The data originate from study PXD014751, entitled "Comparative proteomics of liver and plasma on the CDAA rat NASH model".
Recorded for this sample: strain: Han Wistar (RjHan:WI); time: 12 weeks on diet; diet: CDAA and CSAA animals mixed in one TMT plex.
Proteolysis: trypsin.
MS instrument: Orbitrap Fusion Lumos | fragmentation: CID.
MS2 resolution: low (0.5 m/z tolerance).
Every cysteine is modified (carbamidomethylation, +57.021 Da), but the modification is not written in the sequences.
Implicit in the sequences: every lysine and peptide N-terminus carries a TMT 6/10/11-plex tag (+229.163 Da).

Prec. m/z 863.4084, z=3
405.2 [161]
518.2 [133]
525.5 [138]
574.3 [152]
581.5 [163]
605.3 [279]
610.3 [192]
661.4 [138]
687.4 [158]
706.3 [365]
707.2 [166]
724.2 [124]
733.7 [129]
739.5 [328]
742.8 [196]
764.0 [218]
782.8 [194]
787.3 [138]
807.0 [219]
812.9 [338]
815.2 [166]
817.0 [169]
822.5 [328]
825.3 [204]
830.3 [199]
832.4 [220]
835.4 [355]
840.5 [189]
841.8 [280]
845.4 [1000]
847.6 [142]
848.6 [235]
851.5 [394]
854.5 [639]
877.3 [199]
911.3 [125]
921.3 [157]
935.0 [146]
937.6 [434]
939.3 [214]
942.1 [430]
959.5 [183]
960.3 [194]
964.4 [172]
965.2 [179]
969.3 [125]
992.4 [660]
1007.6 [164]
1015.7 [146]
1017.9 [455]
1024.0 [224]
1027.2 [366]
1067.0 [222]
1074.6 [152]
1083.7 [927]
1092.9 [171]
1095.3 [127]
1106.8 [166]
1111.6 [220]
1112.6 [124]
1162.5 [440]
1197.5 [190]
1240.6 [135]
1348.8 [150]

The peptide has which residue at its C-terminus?
Arginine, i.e. R.

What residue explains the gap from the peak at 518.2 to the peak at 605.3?
The two peaks differ by 87.1; this matches serine (S), residue mass 87.0.

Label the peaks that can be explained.
y3 405.2
y4 518.2
b3 574.3
y5 605.3
b4 687.4
y6 706.3
y6+i 707.2
b11(2+) 739.5
b12(2+) 812.9
y7 835.4
b14(2+) 942.1
y8 964.4
b15(2+) 992.4
b16-18(2+) 1027.2
b17-18(2+) 1083.7
b17(2+) 1092.9
y9 1111.6
y9+i 1112.6
b8 1162.5
y10 1240.6
b10 1348.8

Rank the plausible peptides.
NTEISFQLGEEFEETSIDDR
Match confidence: confident

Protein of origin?
Fatty acid-binding protein, brain (Fabp7, P55051), residues 60 to 79.

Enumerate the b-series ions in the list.
b3, b4, b8, b10, b11, b12, b14, b15 and b17.